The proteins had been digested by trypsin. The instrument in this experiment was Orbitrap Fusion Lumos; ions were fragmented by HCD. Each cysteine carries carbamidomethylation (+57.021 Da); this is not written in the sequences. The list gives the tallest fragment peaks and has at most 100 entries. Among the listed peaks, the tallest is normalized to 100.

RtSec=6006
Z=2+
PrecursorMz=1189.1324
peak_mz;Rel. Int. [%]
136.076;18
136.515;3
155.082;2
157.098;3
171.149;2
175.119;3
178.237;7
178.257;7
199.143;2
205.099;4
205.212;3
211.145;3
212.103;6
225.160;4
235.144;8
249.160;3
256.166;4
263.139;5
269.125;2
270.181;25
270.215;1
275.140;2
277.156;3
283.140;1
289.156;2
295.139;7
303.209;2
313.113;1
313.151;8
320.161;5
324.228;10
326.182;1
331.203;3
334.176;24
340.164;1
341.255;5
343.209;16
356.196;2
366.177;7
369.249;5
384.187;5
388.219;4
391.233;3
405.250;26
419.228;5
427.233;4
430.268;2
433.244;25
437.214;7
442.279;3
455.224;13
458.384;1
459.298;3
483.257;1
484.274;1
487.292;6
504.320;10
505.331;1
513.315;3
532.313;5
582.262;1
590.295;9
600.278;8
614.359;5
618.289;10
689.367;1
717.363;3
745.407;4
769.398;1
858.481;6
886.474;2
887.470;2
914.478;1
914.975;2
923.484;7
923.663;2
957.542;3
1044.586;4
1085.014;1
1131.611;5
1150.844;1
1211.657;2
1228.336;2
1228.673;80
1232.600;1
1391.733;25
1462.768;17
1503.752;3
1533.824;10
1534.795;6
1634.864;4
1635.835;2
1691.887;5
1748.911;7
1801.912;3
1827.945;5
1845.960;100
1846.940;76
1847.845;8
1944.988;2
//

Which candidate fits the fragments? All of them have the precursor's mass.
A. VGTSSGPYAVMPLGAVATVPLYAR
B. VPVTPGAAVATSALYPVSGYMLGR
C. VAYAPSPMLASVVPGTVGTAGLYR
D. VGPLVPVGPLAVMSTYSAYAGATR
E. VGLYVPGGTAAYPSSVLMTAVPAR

Result: E, VGLYVPGGTAAYPSSVLMTAVPAR.

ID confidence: secure
Peak annotations:
175.119: y1
343.209: y3
442.279: y4
513.315: y5
614.359: y6
745.407: y7
858.481: y8
957.542: y9
1044.586: y10
1131.611: y11
1228.673: y12
1391.733: y13
1462.768: y14
1533.824: y15
1634.864: y16
1691.887: y17
1748.911: y18
1845.960: y19
923.484: y19²⁺
1944.988: y20
157.098: b2
270.181: b3
433.244: b4
532.313: b5
326.182: y3-NH3
1211.657: y12-NH3
1827.945: y19-H2O
914.478: y19-H2O²⁺
914.975: y19-NH3²⁺
1846.940: b19-H2O
405.250: a4
504.320: a5
155.082: internal-PG
212.103: internal-PGG
235.144: internal-YV-CO
249.160: internal-LY-CO
263.139: internal-YV
277.156: internal-LY
313.151: internal-PGGT
334.176: internal-GLY
384.187: internal-PGGTA
455.224: internal-PGGTAA
484.274: internal-PSSVL
136.076: immonium Y